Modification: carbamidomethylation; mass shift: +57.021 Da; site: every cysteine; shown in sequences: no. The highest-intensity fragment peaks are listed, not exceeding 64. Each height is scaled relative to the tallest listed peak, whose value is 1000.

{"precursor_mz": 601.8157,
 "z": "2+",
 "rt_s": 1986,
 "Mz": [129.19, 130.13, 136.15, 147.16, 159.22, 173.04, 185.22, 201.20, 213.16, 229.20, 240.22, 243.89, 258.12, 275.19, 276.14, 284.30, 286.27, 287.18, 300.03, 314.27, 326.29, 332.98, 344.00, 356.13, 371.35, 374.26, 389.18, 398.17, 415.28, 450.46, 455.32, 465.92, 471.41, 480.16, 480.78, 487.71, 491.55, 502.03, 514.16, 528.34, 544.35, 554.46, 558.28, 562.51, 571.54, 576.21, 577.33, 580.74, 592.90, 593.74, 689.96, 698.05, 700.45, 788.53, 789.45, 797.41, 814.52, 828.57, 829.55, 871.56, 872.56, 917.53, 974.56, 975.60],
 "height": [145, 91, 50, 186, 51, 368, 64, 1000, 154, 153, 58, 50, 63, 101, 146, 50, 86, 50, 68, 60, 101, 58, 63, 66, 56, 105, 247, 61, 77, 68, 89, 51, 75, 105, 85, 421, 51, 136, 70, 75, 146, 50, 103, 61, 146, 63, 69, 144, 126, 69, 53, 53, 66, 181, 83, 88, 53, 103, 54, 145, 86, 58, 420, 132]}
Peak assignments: 147.16 y1 +K, 275.19 y2 +K, 374.26 y3 +V, 788.53 y7, 917.53 y8 +E, 974.56 y9 +G, 487.71 y9++, 544.35 y10++ +L, 229.20 b2 +DL, 286.27 b3 +G, 415.28 b4 +E, 129.19 y1-H2O, 201.20 a2, 592.90 parent-H2O++, 789.45 y7 isotope, 975.60 y9 isotope
Proposed sequence: DLGEDDALVKK
ID confidence: 99%
Modified residues: none
Molecular formula: C51H87N13O20
Precursor mass error: -1.8 ppm
Explained intensity: 45%
Residues the ladder does not order: D5-L8

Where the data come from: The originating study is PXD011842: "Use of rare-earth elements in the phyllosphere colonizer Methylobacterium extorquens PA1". The sample was obtained from Methylorubrum extorquens PA1. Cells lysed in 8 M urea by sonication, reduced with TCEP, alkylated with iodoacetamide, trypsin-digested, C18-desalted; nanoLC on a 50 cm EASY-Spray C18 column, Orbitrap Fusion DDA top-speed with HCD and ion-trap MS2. Sample conditions: strain: PA1; material: bacterial cells. The digestion used trypsin. The instrument in this experiment was Orbitrap Fusion; ions were fragmented by HCD. Fragment m/z values are accurate only to about 0.5.